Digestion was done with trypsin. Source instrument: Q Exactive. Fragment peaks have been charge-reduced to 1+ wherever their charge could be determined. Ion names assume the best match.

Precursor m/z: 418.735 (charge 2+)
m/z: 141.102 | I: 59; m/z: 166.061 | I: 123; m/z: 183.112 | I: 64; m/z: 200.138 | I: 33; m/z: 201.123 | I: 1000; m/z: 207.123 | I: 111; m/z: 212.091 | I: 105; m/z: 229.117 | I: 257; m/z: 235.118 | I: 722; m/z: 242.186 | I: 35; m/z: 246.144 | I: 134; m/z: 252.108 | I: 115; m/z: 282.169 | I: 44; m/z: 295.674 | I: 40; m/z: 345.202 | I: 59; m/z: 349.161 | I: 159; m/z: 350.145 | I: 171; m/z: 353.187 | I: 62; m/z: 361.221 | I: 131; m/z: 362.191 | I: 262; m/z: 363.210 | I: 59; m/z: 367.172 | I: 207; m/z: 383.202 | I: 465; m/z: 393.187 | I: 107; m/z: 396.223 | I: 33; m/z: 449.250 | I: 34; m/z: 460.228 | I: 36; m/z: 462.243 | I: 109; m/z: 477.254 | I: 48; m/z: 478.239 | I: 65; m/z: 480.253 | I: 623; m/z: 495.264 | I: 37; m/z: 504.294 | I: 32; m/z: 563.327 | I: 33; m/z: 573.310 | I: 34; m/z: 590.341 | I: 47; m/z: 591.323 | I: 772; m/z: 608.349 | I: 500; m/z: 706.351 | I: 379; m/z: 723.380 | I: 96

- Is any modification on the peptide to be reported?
  No, there is none to report.

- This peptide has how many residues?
  Peptide length = 7 residues.

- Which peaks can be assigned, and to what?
  246.14  y2 +NI
383.20  y3 +H
480.25  y4 +P
608.35  y5 +K
361.22  y6^2 +L
229.12  b2 +DL
591.32  b5 +KPH
353.19  b6^2 +N
462.24  y4-H2O
573.31  b5-H2O
201.12  a2
563.33  a5
207.12  int(PH-CO)
235.12  int(PH)
242.19  int(LK)
252.11  int(HN)
349.16  int(PHN)
363.21  int(KPH)
477.25  int(KPHN)

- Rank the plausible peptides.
  DLKPHNI
Est. probability: 99%

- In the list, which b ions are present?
  b2, b5 and b6.

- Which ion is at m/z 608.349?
  Ion: y5. m/z: 608.349. Corresponds to the last 5 residues (KPHNI), charge 1+.

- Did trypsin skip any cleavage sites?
  No missed cleavages.

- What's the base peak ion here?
  m/z 201.123 is identified as a2, representing the first 2 residues (DL), charge 1+, minus CO.